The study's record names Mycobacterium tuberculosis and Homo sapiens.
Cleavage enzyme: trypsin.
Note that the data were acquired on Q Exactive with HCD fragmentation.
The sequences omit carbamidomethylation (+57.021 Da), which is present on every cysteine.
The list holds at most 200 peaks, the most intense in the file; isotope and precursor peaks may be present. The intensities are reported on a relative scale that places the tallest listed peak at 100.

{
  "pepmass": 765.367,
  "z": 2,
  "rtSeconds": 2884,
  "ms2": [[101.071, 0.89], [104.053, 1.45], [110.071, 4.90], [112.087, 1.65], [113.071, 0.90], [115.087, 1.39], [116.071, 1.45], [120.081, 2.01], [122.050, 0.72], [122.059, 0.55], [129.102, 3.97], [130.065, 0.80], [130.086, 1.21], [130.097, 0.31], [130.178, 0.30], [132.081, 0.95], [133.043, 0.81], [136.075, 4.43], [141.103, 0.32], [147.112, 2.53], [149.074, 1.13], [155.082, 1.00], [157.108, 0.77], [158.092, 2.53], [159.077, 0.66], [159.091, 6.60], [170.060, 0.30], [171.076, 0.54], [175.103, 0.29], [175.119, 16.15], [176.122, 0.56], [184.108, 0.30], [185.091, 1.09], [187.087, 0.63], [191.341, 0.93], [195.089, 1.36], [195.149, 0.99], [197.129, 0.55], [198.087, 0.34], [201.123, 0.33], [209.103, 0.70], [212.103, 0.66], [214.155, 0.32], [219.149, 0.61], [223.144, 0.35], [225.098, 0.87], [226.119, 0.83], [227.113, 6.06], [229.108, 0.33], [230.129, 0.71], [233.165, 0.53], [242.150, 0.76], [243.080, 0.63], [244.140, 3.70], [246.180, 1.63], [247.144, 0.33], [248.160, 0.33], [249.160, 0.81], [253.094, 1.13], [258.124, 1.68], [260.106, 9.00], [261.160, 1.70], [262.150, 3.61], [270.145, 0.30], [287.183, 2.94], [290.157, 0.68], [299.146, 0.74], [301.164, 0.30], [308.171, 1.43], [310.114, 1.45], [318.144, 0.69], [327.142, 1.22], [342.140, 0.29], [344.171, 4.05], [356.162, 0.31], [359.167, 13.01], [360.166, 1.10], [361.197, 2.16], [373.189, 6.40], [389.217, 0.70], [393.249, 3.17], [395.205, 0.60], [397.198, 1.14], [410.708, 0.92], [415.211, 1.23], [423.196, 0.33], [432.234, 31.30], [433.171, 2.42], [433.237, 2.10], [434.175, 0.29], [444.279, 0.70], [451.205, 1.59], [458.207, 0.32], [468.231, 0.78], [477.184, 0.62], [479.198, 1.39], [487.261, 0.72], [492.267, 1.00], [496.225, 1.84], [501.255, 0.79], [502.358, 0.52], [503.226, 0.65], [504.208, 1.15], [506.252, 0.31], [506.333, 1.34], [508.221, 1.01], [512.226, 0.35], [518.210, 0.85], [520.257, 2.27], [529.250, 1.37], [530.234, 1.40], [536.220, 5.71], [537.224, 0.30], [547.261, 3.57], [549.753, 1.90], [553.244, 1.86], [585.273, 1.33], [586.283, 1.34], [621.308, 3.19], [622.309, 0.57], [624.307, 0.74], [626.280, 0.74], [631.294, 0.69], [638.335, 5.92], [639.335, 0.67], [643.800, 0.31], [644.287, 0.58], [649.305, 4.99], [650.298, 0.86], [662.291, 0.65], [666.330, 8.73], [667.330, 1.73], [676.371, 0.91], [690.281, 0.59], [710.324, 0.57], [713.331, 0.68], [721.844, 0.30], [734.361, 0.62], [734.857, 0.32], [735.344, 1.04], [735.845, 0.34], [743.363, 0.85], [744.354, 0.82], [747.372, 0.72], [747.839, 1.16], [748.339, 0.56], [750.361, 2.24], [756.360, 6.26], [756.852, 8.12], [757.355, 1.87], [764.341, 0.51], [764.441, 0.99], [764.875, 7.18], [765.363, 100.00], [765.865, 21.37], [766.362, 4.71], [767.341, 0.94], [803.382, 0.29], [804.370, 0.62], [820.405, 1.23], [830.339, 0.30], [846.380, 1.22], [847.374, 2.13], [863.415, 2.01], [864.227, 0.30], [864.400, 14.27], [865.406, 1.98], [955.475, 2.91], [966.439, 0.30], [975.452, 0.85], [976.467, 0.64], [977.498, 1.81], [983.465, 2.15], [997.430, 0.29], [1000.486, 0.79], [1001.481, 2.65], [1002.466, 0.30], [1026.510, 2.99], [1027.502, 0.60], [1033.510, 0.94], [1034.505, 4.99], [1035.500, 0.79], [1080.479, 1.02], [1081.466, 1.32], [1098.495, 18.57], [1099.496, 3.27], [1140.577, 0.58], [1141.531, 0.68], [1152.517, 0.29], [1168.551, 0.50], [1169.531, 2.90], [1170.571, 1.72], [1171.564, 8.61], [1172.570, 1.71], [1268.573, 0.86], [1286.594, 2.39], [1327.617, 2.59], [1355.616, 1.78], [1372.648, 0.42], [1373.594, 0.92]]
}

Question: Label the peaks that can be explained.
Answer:
y1 +R: 175.119
y2 +W: 361.197
y3 +A: 432.234
y4 +N(deam): 547.261
y5 +Y: 710.324
y6 +G: 767.341
y7 +P: 864.400
y9 +GL: 1034.505
y10 +H: 1171.564
y10^2+: 586.283
y11 +D: 1286.594
y11^2+: 643.800
y12^2+ +R: 721.844
b2 +SR: 244.140
b3 +D: 359.167
b4 +H: 496.225
b5 +G: 553.244
b6 +L: 666.330
b8 +PG: 820.405
b8^2+: 410.708
b9 +Y: 983.465
b10 +N(deam): 1098.495
b10^2+: 549.753
b11 +A: 1169.531
b11^2+: 585.273
b12 +W: 1355.616
y1-H2O: 157.108
y1-NH3: 158.092
y2-NH3: 344.171
y3-NH3: 415.211
y4-H2O: 529.250
y4-NH3: 530.234
y7-NH3: 847.374
y11-H2O: 1268.573
y12-NH3^2+: 713.331
b2-NH3: 227.113
b3-NH3: 342.140
b4-NH3: 479.198
b5-NH3: 536.220
b6-NH3: 649.305
b7-H2O^2+: 373.189
b8-NH3: 803.382
b9-NH3: 966.439
b10-H2O: 1080.479
b10-NH3: 1081.466
b11-NH3: 1152.517
a4: 468.231
a6: 638.335
a9: 955.475
a11: 1141.531
a12: 1327.617
p-H2O^2+: 756.360
p-NH3^2+: 756.852
p^2+: 765.363
internal PG: 155.082
internal HG: 195.089
internal DH-CO: 225.098
internal AW-CO: 230.129
internal DH: 253.094
internal AW: 258.124
internal HGL: 308.171
internal DHG: 310.114
internal PGY: 318.144
internal DHGL: 423.196
internal PGYN(deam): 433.171
internal PGYN(deam)A: 504.208
imm(H): 110.071
imm(R-NH3): 112.087
imm(Y): 136.075
imm(W): 159.091
y1 isotope: 176.122
y3 isotope: 433.237
internal PGYN(deam) isotope: 434.175
b5-NH3 isotope: 537.224
a6 isotope: 639.335
b6 isotope: 667.330
p-NH3^2+ isotope: 757.355
p^2+ isotope: 765.865
p^2+ 2nd isotope: 766.362
y7 isotope: 865.406
y9 isotope: 1035.500
b10 isotope: 1099.496
y10 isotope: 1172.570

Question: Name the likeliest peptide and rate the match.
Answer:
#1 SRDHGLPGYN(deam)AWR	99%

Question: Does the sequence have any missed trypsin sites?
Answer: 1, on the C-terminal side of R2.